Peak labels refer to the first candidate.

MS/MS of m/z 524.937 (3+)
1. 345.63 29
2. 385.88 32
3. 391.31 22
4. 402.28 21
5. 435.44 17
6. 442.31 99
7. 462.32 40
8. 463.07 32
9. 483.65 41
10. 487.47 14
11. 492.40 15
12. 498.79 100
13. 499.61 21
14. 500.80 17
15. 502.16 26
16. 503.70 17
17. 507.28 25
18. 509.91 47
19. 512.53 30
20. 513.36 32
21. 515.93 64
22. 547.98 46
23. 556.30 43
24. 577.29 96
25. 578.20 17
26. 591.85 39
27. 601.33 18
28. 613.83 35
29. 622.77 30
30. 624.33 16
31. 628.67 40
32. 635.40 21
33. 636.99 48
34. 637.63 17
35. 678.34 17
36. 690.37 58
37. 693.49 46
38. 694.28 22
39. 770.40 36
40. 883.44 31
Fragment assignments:
m/z 391.31: y3
m/z 462.32: y4
m/z 577.29: y5
m/z 690.37: y6
m/z 345.63: y6++
m/z 402.28: y7++
m/z 513.36: b4
m/z 770.40: b6
m/z 385.88: b6++
m/z 883.44: b7
m/z 442.31: b7++
m/z 498.79: b8++
m/z 556.30: b9++
m/z 591.85: b10++
m/z 635.40: b11++
m/z 624.33: b5-NH3
m/z 578.20: y5 iso1
Candidates:
- [Carbamidomethyl]-RVAEQELLDASER [40%]
- RVAE[Carbamidomethyl]QELLDASER [25%]
The fragments leave the site open.

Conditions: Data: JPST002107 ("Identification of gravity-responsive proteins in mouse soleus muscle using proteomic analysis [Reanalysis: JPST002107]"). The sample derives from Mus musculus. The sample: strain: C57BL/6J; material: soleus muscle; treatment: hindlimb unloading. The proteins were cleaved with trypsin. The peptides were measured on LTQ Orbitrap Elite. Fragment tolerance: 0.5 m/z.